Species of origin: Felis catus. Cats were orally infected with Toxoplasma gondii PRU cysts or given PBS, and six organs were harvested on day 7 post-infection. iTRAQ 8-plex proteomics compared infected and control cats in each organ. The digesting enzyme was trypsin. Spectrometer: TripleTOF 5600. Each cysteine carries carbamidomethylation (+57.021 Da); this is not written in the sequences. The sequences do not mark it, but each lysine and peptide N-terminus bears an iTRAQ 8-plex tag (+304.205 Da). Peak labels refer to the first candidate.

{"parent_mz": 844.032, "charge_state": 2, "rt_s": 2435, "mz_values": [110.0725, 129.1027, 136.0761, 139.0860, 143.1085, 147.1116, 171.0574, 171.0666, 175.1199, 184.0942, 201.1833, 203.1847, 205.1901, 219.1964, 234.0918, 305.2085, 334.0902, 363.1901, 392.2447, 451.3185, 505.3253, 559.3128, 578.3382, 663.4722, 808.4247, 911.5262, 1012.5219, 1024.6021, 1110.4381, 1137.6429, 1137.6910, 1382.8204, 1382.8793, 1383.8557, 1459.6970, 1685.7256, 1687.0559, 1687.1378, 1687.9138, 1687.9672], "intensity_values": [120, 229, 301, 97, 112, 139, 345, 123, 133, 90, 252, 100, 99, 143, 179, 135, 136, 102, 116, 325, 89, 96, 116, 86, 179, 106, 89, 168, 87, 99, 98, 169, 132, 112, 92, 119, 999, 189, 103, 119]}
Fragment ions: 451.3185 y1+; 663.4722 y3+; 392.2447 b1+; 578.3382 b3+; 911.5262 b6+; 1024.6021 b7+; 1137.6910 b8+; 1687.0559 p+; 136.0761 imm. Y
Peptide call: SVSIGYLLVK
How sure: very high
Other contenders: n/a
Formula: C65[13C]14H135N17[15N]2O20 | Calculated monoisotopic mass: 1686.0541 Da | Explained intensity: 36% | Backbone bonds with an ion: 6 of 9 | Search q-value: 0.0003 | Protein: Collagen IV NC1 domain-containing protein (COL4A2, A0ABI7WGK8) | Organism: Felis catus | Measured neutral mass: 1686.049 Da | Order taken from the database: V2-S3, I4-Y6